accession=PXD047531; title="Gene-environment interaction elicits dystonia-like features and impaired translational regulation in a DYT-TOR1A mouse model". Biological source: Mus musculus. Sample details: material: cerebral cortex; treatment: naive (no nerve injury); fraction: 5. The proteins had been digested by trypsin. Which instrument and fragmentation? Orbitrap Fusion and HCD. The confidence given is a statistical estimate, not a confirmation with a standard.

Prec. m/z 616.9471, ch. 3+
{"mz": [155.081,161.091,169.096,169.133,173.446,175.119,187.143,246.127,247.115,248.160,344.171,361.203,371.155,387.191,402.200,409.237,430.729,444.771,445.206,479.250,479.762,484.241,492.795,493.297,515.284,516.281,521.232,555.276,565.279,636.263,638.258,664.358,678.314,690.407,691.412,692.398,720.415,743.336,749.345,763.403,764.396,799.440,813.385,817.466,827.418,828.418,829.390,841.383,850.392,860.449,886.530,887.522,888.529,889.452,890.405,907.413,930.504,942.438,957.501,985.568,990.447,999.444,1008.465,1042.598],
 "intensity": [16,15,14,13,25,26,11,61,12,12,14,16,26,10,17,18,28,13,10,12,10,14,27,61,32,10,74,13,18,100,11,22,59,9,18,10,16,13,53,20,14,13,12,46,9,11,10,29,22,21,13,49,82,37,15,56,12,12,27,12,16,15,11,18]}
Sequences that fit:
#1 KGTDIM[+31.9898]YTGTLDC[+57.0215]WR: 90%
Elemental formula: C78H121N21O27S2 | Share of listed intensity explained: 39% | Bonds covered: 11 of 14 | Protein: ADP/ATP translocase 2 (Slc25a5, P51881) | Location: 245-259 | Protein's organism: Mus musculus | Residues whose order the peaks leave open: K1-D4
Assignments:
636.263: y4
521.232: y3
678.314: b6
907.413: y7
749.345: y5
515.284: b5
841.383: b7
175.119: y1
850.392: y6
402.200: b4
990.447: y8-H2O
361.203: y2
999.444: b9
169.096: b2-NH3
344.171: y2-NH3
813.385: a7
942.438: b8
1008.465: y8
387.191: internal GTDI
445.206: y7-H2O 2+